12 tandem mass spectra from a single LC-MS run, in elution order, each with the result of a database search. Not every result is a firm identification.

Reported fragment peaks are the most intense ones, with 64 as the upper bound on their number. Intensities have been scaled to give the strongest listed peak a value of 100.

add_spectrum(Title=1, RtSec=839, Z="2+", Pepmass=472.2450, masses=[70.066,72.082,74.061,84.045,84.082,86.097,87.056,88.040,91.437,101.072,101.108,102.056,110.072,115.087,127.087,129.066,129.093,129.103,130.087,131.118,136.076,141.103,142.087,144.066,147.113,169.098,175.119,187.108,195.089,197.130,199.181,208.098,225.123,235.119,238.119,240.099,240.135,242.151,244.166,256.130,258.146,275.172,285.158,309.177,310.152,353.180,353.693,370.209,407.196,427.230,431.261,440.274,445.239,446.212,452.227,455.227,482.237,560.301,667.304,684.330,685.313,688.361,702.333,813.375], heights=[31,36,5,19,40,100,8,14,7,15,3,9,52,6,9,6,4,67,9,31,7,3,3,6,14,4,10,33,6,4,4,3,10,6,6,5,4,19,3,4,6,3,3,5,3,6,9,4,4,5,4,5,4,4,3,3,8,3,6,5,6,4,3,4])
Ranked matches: no peptide assigned

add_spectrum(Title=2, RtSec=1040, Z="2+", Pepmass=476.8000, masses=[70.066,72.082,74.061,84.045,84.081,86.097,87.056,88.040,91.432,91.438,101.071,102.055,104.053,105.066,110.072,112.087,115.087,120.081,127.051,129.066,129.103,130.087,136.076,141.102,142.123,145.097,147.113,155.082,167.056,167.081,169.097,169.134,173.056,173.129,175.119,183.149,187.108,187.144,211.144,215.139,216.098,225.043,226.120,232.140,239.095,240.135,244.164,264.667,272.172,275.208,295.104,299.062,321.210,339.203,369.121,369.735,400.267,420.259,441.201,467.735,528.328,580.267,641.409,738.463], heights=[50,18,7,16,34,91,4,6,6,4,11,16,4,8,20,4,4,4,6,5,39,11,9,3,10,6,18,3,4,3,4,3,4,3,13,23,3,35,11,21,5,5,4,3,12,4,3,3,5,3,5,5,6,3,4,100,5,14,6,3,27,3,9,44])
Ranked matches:
1. ITPIQKPR [secure]
Matched intensity: 64%
Ions assigned: 70.066 immonium P, 74.061 immonium T, 84.045 immonium Q-NH3, 84.081 immonium K-NH3, 86.097 immonium L/I, 101.071 immonium Q, 112.087 immonium R-NH3, 175.119 y1, 183.149 int PI-CO, 187.144 a2, 211.144 int PI, 215.139 b2, 264.667 y4²⁺, 272.172 y2, 321.210 y5²⁺, 339.203 int PIQ, 369.735 y6²⁺, 400.267 y3, 420.259 y7²⁺, 528.328 y4, 641.409 y5, 738.463 y6

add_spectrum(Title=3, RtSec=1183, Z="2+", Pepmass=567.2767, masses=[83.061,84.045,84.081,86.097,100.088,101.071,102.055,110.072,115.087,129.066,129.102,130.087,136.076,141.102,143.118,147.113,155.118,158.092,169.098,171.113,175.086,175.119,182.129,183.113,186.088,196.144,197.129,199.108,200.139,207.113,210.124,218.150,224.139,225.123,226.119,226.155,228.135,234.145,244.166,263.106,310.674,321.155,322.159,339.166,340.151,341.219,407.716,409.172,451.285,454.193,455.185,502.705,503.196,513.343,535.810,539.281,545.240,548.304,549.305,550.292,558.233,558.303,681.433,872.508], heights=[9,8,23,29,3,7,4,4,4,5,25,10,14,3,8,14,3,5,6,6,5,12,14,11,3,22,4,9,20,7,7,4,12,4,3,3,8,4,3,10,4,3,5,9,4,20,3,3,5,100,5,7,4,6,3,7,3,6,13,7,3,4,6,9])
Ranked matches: no reliable match

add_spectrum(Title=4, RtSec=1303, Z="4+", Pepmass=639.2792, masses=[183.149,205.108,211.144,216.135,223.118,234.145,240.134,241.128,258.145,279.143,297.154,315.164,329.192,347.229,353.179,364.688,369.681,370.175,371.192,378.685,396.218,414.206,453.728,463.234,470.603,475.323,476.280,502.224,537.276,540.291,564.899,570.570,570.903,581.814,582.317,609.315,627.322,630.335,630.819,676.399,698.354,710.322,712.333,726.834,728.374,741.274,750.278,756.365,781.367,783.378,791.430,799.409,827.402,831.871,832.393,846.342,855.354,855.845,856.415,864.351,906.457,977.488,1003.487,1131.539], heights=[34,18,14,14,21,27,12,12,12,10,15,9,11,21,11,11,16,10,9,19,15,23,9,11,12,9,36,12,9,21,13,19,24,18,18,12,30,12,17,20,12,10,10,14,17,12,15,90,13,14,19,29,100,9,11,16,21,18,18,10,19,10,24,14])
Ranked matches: none found

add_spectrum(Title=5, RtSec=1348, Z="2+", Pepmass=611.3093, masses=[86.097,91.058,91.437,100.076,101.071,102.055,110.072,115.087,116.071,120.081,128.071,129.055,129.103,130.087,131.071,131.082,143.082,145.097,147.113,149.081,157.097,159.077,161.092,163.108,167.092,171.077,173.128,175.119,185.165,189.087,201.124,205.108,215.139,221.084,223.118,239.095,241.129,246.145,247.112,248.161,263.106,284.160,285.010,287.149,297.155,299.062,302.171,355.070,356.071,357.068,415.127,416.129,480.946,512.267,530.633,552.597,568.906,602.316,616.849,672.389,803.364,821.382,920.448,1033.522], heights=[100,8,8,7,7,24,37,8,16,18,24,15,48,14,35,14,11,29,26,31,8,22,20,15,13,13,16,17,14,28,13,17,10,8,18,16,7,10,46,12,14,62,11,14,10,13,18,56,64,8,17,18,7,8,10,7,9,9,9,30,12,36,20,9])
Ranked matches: no peptide assigned

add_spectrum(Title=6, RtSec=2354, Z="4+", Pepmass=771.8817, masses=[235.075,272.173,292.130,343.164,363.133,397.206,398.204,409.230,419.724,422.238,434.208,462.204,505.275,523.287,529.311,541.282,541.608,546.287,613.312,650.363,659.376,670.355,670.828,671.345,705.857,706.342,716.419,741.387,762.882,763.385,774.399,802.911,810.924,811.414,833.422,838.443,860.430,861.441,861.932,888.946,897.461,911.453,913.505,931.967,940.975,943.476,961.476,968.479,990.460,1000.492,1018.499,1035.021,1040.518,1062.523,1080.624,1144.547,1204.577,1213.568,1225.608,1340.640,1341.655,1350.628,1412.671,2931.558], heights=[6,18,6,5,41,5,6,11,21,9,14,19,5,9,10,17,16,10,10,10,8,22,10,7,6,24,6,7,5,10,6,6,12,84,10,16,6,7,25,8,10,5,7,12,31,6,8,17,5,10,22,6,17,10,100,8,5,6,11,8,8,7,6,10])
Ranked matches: no confident match

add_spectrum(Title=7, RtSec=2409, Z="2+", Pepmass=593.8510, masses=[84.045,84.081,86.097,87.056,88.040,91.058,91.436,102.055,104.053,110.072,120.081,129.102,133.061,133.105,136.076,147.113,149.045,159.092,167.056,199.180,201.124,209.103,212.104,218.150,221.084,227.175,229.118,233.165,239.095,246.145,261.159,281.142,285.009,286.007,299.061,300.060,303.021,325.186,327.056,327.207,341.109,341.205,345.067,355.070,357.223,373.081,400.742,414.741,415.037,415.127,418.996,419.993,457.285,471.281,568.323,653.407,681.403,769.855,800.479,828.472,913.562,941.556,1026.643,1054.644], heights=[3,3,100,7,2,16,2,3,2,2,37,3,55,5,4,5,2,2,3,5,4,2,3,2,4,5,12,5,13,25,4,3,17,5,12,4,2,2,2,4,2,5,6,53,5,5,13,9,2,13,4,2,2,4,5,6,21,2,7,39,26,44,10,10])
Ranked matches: none found

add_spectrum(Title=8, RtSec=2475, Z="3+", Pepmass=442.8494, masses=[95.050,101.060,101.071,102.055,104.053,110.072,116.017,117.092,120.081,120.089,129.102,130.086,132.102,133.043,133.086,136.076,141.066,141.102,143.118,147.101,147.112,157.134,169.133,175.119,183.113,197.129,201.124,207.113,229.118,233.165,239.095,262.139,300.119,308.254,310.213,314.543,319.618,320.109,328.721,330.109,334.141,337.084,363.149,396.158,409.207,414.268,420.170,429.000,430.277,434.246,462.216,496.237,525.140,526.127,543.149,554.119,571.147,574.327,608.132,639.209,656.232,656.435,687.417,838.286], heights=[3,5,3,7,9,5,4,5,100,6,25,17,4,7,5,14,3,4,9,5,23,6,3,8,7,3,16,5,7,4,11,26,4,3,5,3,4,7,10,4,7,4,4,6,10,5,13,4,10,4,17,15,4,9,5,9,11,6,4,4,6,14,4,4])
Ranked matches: no reliable match

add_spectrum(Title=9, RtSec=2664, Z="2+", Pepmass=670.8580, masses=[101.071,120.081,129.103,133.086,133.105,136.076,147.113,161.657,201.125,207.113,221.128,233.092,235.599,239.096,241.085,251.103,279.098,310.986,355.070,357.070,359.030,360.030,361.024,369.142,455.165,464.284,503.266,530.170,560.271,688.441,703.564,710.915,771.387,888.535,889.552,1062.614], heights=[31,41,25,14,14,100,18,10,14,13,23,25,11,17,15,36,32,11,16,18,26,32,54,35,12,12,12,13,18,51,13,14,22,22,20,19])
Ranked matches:
1. YDSSSLPALLFK [uncertain]
Ions assigned: 120.081 immonium F, 129.103 y1-H2O, 136.076 immonium Y, 147.113 y1, 251.103 a2, 279.098 b2, 688.441 y6, 1062.614 y10

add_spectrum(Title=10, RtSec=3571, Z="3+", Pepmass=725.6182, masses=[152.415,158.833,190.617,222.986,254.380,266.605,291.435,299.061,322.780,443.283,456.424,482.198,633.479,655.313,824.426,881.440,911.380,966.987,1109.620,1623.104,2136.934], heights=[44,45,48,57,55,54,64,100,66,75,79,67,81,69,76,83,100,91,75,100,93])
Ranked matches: not identified

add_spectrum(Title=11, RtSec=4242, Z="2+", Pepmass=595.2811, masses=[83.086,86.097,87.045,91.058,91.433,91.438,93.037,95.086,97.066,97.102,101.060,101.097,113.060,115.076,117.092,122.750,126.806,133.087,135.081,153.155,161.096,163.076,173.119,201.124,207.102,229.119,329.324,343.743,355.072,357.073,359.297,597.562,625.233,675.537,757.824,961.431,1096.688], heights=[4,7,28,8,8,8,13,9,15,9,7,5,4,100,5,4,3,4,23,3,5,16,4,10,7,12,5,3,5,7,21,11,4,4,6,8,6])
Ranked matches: unidentified

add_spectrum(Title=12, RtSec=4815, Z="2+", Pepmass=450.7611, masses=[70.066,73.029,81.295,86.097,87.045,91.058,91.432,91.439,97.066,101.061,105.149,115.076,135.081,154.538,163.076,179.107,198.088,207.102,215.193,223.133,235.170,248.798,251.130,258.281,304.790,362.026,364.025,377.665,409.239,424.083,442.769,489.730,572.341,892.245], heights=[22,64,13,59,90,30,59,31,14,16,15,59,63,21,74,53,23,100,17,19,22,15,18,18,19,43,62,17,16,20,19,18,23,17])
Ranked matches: unassigned

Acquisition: Species: Mus musculus. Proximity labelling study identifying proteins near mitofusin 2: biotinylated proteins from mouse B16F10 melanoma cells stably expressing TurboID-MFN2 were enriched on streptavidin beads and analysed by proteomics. Streptavidin bead pull-down of biotinylated proteins from TurboID-MFN2 expressing cells; LC-MS/MS on Q Exactive. Protease for the digest: trypsin. Fragmentation was carried out by HCD, with Q Exactive as the instrument.